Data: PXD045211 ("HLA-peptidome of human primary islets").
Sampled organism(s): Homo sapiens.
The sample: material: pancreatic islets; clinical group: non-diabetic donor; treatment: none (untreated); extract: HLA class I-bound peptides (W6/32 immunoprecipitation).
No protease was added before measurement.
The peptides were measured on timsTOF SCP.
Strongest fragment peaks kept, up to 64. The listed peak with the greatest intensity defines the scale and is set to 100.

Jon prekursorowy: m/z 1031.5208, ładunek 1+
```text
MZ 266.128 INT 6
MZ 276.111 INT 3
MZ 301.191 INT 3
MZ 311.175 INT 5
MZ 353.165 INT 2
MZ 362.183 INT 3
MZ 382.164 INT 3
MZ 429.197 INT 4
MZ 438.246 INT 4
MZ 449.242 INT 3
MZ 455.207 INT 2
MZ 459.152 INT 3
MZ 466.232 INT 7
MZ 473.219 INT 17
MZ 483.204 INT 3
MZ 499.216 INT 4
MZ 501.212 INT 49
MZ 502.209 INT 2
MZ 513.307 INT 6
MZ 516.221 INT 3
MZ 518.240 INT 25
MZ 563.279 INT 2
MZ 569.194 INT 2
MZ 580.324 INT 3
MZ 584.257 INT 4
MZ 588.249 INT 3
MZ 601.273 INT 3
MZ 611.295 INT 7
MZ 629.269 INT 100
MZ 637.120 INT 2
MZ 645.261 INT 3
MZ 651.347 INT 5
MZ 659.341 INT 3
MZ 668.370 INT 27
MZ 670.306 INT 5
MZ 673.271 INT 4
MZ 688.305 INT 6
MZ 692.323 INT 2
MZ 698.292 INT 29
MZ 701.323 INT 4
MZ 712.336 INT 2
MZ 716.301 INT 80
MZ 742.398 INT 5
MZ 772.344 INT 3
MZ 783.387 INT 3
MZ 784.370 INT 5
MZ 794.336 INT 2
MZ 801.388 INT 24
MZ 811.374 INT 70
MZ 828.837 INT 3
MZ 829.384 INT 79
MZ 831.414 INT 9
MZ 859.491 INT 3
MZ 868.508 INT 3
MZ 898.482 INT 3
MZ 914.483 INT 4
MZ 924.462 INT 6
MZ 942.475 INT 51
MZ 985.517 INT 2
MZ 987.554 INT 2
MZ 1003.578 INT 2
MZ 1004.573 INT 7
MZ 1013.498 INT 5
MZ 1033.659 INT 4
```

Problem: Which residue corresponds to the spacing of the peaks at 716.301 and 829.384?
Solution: Here the gap is 113.083, a match for leucine or isoleucine (L/I) with its residue mass of 113.084.

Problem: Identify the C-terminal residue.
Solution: That is alanine (A).

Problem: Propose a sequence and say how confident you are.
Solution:
* AEYHQSILA, almost certain

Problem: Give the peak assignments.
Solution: b5 at 629.27, b6 at 716.30, b7 at 829.38, b7-H2O at 811.37, b8 at 942.48, b4 at 501.21, b6-H2O at 698.29, y6 at 668.37, a7 at 801.39, a4 at 473.22, a6 at 688.31, int(HQ) at 266.13, y5-H2O at 513.31, b8-H2O at 924.46, precursor-H2O at 1013.50, y6-NH3 at 651.35, a8 at 914.48, b4-H2O at 483.20, int(YHQS) at 516.22, a5 at 601.27, b4 isotope at 502.21

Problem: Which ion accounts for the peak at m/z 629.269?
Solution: The peak at m/z 629.269 is the ion b5, which here means the first 5 residues (AEYHQ), charge 1+.

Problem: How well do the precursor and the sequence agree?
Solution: The calculated value is m/z 1031.5156, and the resulting error is +5.0 ppm.

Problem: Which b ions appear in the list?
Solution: b4, b5, b6, b7 and b8.

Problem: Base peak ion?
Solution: m/z 629.269 is labelled b5, which refers to the first 5 residues (AEYHQ), charge 1+.